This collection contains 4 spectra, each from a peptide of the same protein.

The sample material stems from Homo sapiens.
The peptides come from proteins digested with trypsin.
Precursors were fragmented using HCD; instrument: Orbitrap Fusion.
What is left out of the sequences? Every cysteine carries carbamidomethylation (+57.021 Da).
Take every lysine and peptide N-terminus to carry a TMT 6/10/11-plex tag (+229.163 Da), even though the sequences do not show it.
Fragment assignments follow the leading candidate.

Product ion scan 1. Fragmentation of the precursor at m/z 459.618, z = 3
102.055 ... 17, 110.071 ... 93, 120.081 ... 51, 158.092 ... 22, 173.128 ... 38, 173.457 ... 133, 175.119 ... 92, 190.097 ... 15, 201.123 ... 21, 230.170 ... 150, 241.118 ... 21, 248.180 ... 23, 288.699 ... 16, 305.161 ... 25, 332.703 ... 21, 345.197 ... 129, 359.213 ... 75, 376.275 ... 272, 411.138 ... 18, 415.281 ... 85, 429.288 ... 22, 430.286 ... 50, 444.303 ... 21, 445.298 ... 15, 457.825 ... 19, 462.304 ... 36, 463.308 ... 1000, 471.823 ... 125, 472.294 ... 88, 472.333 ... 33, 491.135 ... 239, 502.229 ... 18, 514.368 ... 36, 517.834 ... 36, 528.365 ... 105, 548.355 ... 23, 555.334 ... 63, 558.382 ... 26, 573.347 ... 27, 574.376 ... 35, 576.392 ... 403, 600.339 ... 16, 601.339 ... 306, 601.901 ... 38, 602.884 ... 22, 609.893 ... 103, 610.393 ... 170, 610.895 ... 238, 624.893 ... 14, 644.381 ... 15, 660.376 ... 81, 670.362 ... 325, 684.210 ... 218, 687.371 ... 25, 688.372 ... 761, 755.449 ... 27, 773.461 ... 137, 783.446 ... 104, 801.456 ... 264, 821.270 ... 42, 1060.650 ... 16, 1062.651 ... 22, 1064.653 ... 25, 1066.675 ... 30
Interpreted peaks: 376.28: y1, 463.31: y2, 576.39: y3, 288.70: y3^2+, 359.21: b1, 472.29: b2, 601.34: b3, 688.37: b4, 801.46: b5, 445.30: y2-H2O, 558.38: y3-H2O, 670.36: b4-H2O, 783.45: b5-H2O, 444.30: a2, 573.35: a3, 660.38: a4, 773.46: a5, 173.13: int SI-CO, 201.12: int SI, 102.06: immonium E, 230.17: whole tag
Putative peptide: ELESIISK (confidence 0.99)

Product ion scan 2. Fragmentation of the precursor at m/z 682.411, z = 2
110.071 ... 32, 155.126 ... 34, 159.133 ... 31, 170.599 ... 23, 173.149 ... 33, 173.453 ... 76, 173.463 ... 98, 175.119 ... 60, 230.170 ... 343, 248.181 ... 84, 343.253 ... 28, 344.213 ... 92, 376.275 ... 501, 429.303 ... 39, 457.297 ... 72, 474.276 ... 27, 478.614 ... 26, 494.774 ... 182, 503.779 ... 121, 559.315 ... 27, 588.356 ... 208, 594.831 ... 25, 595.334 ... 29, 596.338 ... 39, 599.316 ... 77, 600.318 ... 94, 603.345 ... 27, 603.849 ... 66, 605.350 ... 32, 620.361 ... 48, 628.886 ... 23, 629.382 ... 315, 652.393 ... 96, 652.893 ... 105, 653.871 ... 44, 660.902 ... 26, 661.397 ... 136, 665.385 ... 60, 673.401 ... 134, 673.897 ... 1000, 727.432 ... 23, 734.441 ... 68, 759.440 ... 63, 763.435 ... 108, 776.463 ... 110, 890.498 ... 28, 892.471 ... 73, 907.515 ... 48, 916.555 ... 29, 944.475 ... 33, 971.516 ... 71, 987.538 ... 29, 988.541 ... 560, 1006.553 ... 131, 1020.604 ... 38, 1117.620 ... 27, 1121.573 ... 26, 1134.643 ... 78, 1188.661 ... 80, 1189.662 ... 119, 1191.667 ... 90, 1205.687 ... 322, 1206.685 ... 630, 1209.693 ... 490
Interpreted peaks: 376.28: y1, 588.36: y3, 907.52: y5, 1020.60: y6, 344.21: b1, 457.30: b2, 620.36: b3, 776.46: b4, 988.54: b6, 494.77: b6^2+, 474.28: y2-NH3, 727.43: y4-NH3, 890.50: y5-NH3, 759.44: b4-NH3, 971.52: b6-NH3, 429.30: a2, 673.40: precursor-H2O^2+, 673.90: precursor-NH3^2+, 230.17: whole tag
Putative peptide: NIYRPDK (confidence 0.95)

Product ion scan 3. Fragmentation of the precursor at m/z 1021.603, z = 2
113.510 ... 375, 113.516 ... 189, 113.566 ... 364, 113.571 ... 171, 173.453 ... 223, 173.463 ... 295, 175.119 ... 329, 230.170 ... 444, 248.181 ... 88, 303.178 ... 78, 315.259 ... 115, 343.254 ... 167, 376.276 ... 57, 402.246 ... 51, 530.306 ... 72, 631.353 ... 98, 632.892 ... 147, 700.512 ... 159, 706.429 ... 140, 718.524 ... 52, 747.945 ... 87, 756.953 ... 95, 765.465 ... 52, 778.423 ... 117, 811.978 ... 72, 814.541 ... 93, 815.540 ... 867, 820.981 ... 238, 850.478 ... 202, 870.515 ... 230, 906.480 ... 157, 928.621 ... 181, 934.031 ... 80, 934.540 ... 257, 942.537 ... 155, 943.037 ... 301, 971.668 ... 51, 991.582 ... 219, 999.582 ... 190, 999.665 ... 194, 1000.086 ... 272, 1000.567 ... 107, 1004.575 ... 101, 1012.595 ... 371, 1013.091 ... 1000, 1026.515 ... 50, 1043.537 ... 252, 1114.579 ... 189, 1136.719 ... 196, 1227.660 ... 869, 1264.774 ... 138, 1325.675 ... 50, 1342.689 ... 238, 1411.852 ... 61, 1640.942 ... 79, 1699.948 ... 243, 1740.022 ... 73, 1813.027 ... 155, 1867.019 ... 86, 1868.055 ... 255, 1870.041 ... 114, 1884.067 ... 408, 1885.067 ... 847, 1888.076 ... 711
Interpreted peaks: 175.12: y1, 303.18: y2, 402.25: y3, 530.31: y4, 631.35: y5, 778.42: y6, 906.48: y7, 1043.54: y8, 1114.58: y9, 1227.66: y10, 1342.69: y11, 1699.95: y12, 850.48: y12^2+, 343.25: b1, 700.51: b2, 815.54: b3, 928.62: b4, 999.67: b5, 1136.72: b6, 1264.77: b7, 632.89: b7^2+, 1411.85: b8, 706.43: b8^2+, 756.95: b9^2+, 1640.94: b10, 820.98: b10^2+, 1740.02: b11, 870.52: b11^2+, 934.54: b12^2+, 1026.52: y8-NH3, 747.95: b9-H2O^2+, 811.98: b10-H2O^2+, 315.26: a1, 971.67: a5, 1012.60: precursor-H2O^2+, 1013.09: precursor-NH3^2+, 230.17: whole tag
Putative peptide: IKDLAHQFTQVQR (confidence 0.99)

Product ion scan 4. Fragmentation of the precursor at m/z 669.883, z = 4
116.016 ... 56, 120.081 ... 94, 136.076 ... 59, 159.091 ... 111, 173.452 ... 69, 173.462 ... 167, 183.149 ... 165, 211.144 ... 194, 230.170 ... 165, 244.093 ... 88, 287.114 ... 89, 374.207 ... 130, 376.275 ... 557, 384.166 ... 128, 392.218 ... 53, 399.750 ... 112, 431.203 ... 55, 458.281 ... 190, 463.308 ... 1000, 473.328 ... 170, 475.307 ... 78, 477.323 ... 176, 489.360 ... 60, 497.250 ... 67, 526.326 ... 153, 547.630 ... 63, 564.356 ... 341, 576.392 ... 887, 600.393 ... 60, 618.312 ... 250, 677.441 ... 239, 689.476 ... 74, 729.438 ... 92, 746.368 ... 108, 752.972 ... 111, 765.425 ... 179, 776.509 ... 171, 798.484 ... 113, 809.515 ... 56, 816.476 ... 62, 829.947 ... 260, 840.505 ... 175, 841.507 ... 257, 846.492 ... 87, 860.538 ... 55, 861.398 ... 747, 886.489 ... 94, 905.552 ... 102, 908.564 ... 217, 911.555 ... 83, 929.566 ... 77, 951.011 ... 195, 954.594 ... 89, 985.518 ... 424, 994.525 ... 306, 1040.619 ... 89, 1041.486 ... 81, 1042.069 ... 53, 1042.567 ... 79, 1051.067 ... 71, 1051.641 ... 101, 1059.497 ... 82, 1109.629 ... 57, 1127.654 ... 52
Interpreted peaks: 376.28: y1, 463.31: y2, 576.39: y3, 689.48: y4, 776.51: y5, 905.55: y6, 752.97: y9^2+, 809.52: y10^2+, 908.56: y12^2+, 458.28: b2, 618.31: b3, 746.37: b4, 861.40: b5, 1059.50: b7, 765.43: b9^2+, 829.95: b10^2+, 886.49: b11^2+, 951.01: b12^2+, 994.53: b13^2+, 1051.07: b14^2+, 1041.49: b7-H2O, 985.52: b13-H2O^2+, 1042.07: b14-H2O^2+, 244.09: int QD, 600.39: int IKE, 729.44: int KELE, 230.17: whole tag, 1042.57: b14-H2O^2+ 13C
Putative peptide: DLCQDPTIKELESIISK (confidence 0.99)

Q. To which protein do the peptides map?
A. ADP-ribosyl cyclase/cyclic ADP-ribose hydrolase 1 (CD38, P28907).

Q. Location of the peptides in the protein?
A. IKDLAHQFTQVQR (128-140), DLCQDPTIKELESIISK (252-268), ELESIISK (261-268), NIYRPDK (277-283).

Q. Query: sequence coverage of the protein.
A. They cover 37 of 300 residues (12%).